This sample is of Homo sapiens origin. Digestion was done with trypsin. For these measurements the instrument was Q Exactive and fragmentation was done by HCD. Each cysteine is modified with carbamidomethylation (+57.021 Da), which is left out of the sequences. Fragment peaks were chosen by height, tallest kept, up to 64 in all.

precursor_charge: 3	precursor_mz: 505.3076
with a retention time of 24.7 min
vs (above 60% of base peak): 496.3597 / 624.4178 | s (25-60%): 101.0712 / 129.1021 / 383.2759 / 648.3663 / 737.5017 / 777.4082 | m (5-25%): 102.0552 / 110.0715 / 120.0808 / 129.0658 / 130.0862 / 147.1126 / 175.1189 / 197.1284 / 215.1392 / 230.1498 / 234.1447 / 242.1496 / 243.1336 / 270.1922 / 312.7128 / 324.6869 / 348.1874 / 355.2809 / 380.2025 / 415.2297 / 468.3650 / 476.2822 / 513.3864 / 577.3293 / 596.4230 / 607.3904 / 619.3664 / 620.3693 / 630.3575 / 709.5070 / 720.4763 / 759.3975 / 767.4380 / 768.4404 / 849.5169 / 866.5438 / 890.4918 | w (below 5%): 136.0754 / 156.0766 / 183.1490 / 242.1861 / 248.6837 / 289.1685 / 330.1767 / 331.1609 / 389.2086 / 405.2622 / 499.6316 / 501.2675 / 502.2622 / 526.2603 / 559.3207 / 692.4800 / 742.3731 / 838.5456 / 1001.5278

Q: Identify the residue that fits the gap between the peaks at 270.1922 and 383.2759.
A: The residue matching the gap of 113.0837 is leucine or isoleucine (L/I), residue mass 113.0841.

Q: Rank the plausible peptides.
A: RLLLQLEATKNSK
Confidence in the match: 0.99
Other candidates: nothing close

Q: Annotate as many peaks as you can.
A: 101.07 -> imm(Q), 102.06 -> imm(E), 129.10 -> y1-H2O, 130.09 -> y1-NH3, 147.11 -> y1, 215.14 -> int. LE-CO, 230.15 -> int. TK, 234.14 -> y2, 242.15 -> int. LQ, 243.13 -> int. LE, 248.68 -> b4++, 270.19 -> b2, 289.17 -> y5++, 312.71 -> b5++, 324.69 -> y6++, 330.18 -> y3-H2O, 331.16 -> y3-NH3, 348.19 -> y3, 355.28 -> a3, 380.20 -> y7-H2O++, 383.28 -> b3, 389.21 -> y7++, 415.23 -> int. ATKN, 468.37 -> a4, 476.28 -> y4, 496.36 -> b4, 499.63 -> p-NH3+++, 501.27 -> y9-NH3++, 559.32 -> y5-H2O, 577.33 -> y5, 596.42 -> a5, 607.39 -> b5-NH3, 624.42 -> b5, 630.36 -> y6-H2O, 648.37 -> y6, 709.51 -> a6, 720.48 -> b6-NH3, 737.50 -> b6, 759.40 -> y7-H2O, 777.41 -> y7, 838.55 -> a7, 849.52 -> b7-NH3, 866.54 -> b7, 890.49 -> y8, 1001.53 -> y9-NH3